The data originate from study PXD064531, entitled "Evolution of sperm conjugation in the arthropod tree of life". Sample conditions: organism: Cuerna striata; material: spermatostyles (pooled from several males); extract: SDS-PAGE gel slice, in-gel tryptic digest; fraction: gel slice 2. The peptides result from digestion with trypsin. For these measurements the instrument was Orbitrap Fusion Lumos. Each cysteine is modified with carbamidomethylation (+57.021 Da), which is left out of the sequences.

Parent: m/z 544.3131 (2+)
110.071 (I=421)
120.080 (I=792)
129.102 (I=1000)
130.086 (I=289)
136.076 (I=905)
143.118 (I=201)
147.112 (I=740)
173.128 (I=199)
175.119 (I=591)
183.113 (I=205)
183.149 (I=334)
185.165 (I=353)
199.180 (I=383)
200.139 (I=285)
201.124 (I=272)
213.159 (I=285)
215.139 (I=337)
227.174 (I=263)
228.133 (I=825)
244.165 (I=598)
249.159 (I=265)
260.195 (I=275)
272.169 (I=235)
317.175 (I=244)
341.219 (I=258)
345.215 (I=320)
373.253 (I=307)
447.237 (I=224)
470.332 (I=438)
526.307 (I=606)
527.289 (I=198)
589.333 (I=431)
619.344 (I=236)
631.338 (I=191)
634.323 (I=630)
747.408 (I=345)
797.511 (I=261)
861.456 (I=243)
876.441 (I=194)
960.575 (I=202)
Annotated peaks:
- 147.112: y(1) +K
- 244.165: y(2) +P
- 634.323: y(6)
- 747.408: y(7) +L
- 228.133: b(2) +IN
- 341.219: b(3) +L
- 129.102: y(1)-H2O
- 130.086: y(1)-NH3
- 200.139: a(2)
Suggested sequence: INLLM[+15.9949]GSVPK
Chance of being right: 0.99
Alternatives: -
Precursor error: +0.9 ppm
Bond coverage: 5 of 9
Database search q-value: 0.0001
From protein: ODAD1 central coiled coil region domain-containing protein (g.31973, A0A1B6H0E5)
Residues: 271-280
Precursor neutral mass: 1086.612 Da